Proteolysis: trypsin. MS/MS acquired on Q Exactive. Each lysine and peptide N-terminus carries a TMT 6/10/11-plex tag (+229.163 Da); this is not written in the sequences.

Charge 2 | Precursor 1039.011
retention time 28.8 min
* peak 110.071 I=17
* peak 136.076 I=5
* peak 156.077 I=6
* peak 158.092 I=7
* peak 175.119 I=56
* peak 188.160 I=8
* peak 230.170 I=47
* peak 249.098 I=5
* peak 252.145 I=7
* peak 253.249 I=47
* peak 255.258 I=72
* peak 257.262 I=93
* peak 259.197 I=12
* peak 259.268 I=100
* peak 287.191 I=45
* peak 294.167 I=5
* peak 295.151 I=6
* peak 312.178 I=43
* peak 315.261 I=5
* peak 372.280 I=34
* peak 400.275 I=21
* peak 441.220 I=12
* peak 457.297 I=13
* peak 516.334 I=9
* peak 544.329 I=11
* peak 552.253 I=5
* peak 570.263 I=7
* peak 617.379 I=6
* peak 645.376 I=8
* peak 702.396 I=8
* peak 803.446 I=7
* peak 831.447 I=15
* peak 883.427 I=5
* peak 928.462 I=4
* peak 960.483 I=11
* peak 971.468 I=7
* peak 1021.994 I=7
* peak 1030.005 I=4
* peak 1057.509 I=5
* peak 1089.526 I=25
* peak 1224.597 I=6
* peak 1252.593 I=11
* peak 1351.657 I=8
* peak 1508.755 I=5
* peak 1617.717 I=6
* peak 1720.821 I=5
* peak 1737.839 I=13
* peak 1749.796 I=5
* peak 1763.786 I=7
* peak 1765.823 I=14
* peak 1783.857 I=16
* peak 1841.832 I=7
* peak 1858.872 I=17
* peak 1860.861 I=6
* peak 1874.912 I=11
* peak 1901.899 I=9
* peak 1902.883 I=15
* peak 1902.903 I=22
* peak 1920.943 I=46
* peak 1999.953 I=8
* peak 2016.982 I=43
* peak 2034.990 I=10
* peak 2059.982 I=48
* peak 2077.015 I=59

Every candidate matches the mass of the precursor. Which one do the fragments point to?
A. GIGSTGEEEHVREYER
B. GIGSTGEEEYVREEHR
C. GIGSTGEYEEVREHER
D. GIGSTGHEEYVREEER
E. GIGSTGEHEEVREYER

Which one? B, GIGSTGEEEYVREEHR. How many b and y ions match? 11 for A, 17 for B, 13 for C, 8 for D and 9 for E.

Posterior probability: 0.99
Peak assignments:
2077.015 → precursor
175.119 → y1
230.170 → cleaved tag
287.191 → b1
312.178 → y2
372.280 → a2
1089.526 → b9
1902.903 → b15
400.275 → b2
110.071 → Imm-H
831.447 → b7
457.297 → b3
441.220 → y3
259.197 → a1
1874.912 → a15
960.483 → b8
544.329 → b4
1252.593 → b10
516.334 → a4
645.376 → b5
1351.657 → b11
702.396 → b6
803.446 → a7
570.263 → y4
971.468 → y7-NH3
158.092 → y1-NH3
617.379 → a5
295.151 → y2-NH3
1224.597 → a10
294.167 → y2-H2O
136.076 → Imm-Y
552.253 → y4-H2O
883.427 → b14 2+
1030.005 → precursor-H2O 2+